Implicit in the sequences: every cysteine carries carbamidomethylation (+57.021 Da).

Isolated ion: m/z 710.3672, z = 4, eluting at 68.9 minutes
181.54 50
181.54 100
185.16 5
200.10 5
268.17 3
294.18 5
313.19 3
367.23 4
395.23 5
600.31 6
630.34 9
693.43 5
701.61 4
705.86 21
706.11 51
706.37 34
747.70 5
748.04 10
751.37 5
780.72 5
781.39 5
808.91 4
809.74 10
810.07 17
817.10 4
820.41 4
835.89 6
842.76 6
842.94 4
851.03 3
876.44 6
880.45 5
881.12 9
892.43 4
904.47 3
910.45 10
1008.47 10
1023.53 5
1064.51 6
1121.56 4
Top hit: QAIVSVLLNCTHQDVHLGETLSEFK - 90%
Modified residues: only the fixed ones | Chemical formula: C124H200N34O40S | Precursor error: +0.5 ppm | Explained intensity: 50% | Bond coverage: 11 of 24 | Source protein: Ubiquitin carboxyl-terminal hydrolase isozyme L5 (UCHL5, Q9Y5K5) | Protein positions: 91-115 | Cleavage: one end was not made by the enzyme
Explained peaks: 200.10 [b2]; 294.18 [y2]; 313.19 [b3]; 395.23 [b4-NH3]; 630.34 [y11++]; 693.43 [b7-H2O]; 705.86 [precursor-H2O++++]; 706.11 [precursor-NH3++++]; 706.37 [precursor-NH3++++ iso1]; 747.70 [y19+++]; 748.04 [y19+++ iso1]; 780.72 [y20+++]; 781.39 [b14-H2O++]; 809.74 [y21+++]; 810.07 [y21+++ iso1]; 820.41 [y14++]; 842.76 [y22+++]; 880.45 [y23+++]; 892.43 [y8-H2O]; 910.45 [y8]; 1023.53 [y9]; 1064.51 [y18++]

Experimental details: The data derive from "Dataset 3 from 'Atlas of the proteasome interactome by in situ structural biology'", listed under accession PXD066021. Taxon: Homo sapiens. The sample: strain: HCT116; material: cells; genotype: RPN11 biotin-TEV tagged knock-in; treatment: in situ SDA UV crosslinking. Protein cleavage by trypsin. Acquired on Orbitrap Eclipse.